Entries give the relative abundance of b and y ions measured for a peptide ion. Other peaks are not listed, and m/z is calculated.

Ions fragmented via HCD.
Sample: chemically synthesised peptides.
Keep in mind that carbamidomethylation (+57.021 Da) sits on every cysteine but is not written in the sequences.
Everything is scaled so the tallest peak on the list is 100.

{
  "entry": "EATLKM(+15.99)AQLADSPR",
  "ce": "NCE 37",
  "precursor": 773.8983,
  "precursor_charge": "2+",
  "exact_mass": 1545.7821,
  "ions": {"175.119": [24, "y1"],"201.087": [28, "b2"],"272.172": [20, "y2"],"302.135": [64, "b3"],"359.204": [100, "y3"],"415.219": [3, "b4"],"474.231": [12, "y4"],"545.268": [29, "y5"],"566.793": [9, "y10^2+"],"623.335": [9, "y11^2+"],"658.352": [31, "y6"],"690.349": [2, "b6"],"786.410": [30, "y7"],"857.448": [94, "y8"],"1004.483": [39, "y9"],"1132.578": [18, "y10"]}
}

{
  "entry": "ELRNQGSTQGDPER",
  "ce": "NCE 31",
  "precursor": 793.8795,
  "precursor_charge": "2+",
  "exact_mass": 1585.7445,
  "ions": {"175.119": [10, "y1"],"304.162": [1, "y2"],"399.235": [2, "b3"],"401.214": [100, "y3"],"513.278": [1, "b4"],"516.241": [1, "y4"],"573.263": [1, "y5"],"641.337": [1, "b5"],"672.816": [1, "y12^2+"],"698.358": [1, "b6"],"701.321": [1, "y6"],"729.358": [20, "y13^2+"],"802.369": [1, "y7"],"886.438": [1, "b8"],"889.401": [1, "y8"],"946.422": [3, "y9"],"1014.496": [1, "b9"],"1071.518": [1, "b10"],"1074.481": [1, "y10"],"1186.545": [74, "b11"],"1188.524": [3, "y11"],"1412.640": [3, "b13"]}
}

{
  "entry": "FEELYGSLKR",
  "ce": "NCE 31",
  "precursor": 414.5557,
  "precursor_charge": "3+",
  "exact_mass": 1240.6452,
  "ions": {"175.119": [41, "y1"],"277.118": [22, "b2"],"280.679": [11, "y5^2+"],"303.214": [8, "y2"],"362.211": [36, "y6^2+"],"406.161": [6, "b3"],"416.298": [9, "y3"],"418.753": [25, "y7^2+"],"483.274": [18, "y8^2+"],"503.330": [19, "y4"],"534.274": [14, "b9^2+"],"547.796": [14, "y9^2+"],"560.352": [100, "y5"],"723.415": [84, "y6"],"836.499": [16, "y7"]}
}

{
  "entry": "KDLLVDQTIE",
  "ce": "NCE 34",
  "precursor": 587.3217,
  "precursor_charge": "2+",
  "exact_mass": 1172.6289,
  "ions": {"148.060": [100, "y1"],"244.129": [21, "b2"],"261.145": [44, "y2"],"285.186": [1, "b5^2+"],"342.700": [3, "b6^2+"],"357.213": [18, "b3"],"362.192": [3, "y3"],"406.729": [2, "b7^2+"],"457.253": [8, "b8^2+"],"470.297": [30, "b4"],"490.251": [1, "y4"],"569.366": [33, "b5"],"684.393": [18, "b6"],"812.451": [15, "b7"],"817.430": [1, "y7"],"913.499": [29, "b8"],"1026.583": [3, "b9"]}
}